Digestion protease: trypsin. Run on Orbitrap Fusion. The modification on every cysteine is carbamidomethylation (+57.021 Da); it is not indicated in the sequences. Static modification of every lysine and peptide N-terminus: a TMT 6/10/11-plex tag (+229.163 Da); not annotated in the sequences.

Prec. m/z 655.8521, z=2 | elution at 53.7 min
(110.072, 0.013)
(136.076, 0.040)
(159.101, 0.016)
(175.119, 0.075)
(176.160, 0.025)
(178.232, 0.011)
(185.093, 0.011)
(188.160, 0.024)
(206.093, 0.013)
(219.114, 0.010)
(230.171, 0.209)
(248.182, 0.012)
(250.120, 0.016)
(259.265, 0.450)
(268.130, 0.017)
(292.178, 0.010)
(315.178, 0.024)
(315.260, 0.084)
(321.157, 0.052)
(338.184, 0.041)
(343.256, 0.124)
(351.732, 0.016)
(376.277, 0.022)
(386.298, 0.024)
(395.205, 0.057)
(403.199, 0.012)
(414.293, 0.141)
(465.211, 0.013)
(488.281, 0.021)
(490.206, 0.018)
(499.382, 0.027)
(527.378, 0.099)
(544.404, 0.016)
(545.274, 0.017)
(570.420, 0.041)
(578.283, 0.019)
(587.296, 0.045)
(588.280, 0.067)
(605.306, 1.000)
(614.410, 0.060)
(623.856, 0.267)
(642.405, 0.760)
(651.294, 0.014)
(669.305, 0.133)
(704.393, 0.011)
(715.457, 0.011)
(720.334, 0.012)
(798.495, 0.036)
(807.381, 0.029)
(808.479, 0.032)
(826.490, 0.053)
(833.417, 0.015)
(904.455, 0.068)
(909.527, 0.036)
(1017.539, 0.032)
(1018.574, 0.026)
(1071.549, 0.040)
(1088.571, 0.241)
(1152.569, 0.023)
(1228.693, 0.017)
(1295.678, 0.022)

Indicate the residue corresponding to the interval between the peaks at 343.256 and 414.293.
The spacing comes out at 71.037. That corresponds to alanine (A), residue mass 71.037.

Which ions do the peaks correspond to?
136.076	immonium Y
175.119	y1
230.171	cleaved tag
315.260	a1
321.157	y2-NH3
338.184	y2
343.256	b1
386.298	a2
414.293	b2
499.382	a3
527.378	b3
605.306	y5-CH4SO
614.410	a4
623.856	precursor-CH4SO^2+
642.405	b4
651.294	y5-H2O
669.305	y5
720.334	y6-CH4SO
798.495	a6
808.479	b6-H2O
826.490	b6
833.417	y7-CH4SO
904.455	y8-CH4SO
909.527	b7-CH4SO

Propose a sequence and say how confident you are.
LALDPSM[+15.9949]YR (high, 99%)